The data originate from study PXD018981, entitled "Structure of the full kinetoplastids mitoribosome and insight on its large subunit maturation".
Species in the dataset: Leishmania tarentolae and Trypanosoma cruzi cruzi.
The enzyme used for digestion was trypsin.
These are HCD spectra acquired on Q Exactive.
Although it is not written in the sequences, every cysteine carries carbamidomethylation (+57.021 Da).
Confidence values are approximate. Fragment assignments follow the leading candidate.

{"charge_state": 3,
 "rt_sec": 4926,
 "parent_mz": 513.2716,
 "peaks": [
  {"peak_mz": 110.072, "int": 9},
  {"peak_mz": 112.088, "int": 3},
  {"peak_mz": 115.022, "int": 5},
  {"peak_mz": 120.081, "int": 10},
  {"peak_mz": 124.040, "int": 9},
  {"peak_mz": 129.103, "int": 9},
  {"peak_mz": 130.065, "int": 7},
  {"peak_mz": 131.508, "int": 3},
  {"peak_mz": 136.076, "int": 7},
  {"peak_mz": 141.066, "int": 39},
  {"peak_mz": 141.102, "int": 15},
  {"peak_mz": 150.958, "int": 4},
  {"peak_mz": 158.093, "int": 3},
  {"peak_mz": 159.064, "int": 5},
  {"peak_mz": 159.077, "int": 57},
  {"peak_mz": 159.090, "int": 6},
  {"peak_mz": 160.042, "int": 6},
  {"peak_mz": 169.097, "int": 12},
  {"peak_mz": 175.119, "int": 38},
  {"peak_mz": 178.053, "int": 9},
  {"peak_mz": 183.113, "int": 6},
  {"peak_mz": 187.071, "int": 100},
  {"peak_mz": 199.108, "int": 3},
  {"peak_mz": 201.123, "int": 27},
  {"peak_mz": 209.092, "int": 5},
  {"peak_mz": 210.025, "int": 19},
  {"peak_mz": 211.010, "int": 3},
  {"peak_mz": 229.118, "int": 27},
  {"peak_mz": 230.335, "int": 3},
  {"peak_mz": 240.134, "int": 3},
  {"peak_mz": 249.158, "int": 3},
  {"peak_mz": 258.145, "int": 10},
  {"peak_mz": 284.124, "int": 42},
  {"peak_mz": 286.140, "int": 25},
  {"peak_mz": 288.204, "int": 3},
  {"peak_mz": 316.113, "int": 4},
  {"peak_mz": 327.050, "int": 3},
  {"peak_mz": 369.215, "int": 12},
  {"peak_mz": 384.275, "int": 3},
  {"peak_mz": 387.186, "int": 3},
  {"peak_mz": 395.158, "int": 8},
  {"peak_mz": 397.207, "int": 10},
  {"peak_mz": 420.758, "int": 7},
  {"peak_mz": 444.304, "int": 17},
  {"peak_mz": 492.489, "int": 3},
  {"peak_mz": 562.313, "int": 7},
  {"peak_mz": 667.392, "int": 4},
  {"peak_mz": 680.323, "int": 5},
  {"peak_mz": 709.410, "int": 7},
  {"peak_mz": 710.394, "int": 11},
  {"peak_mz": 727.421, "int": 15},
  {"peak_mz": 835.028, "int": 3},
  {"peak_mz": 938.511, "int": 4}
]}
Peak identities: y1 175.119, y3 444.304, y6 727.421, y7^2 420.758, y10^2 562.313, b2 187.071, b3 286.140, y1-NH3 158.093, y6-H2O 709.410, y6-NH3 710.394, y8-NH3 938.511, a2 159.077, a3 258.145, internal PA-CO 141.102, internal PA 169.097, internal EV-CO 201.123, internal EV 229.118, internal PAD 284.124, internal VEPA 397.207, imm. R-NH3 112.088
Candidates, best first:
  GEVEPADLPADLRR: 99%
Calculated mass: 1536.7896 Da
Precursor mass error: +2.2 ppm
Intensity explained: 66%
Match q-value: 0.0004
Protein's organism: Leishmania tarentolae
Precursor neutral mass: 1536.793 Da
Stretches of unproven order: G1-E2, P5-D7, P9-D11, L12-R13